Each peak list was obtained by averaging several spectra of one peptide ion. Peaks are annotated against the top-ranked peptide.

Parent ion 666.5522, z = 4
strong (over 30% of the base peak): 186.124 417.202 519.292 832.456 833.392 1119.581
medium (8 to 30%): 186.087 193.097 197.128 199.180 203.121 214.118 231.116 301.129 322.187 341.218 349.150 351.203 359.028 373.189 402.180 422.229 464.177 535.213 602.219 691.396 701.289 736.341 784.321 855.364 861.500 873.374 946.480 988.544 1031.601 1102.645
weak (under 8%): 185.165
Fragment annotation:
mz,ion
351.20,y3 +GFK
519.29,y5 +PA
736.34,y7 +GC[Carbamidomethyl]
833.39,y8 +P
417.20,y8²⁺
946.48,y9 +L
301.13,b2 +YH
602.22,b5 +DAD
701.29,b6 +V
873.37,b8 +TA
784.32,b7-H2O
855.36,b8-H2O
349.15,internal YGQ
373.19,internal PAGF
Match: YHDADVTAFGYEYGQLPGC[Carbamidomethyl]PAGFK (highly likely, 90%)
Formula: C122H167N29O37S | Calculated monoisotopic mass: 2662.1798 Da | Intensity explained: 38% | Protein match: 5'-methylthioadenosine/S-adenosylhomocysteine nucleosidase (mtnN, P0AF12) | Position in protein: 97-120 | Protein's organism: Escherichia coli | Residues the ladder does not order: Y1-H2, D3-D5, T7-A8, F9-Q15, G18-C19, P20-A21, G22-K24

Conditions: The sample comes from Escherichia coli. Ions fragmented via HCD.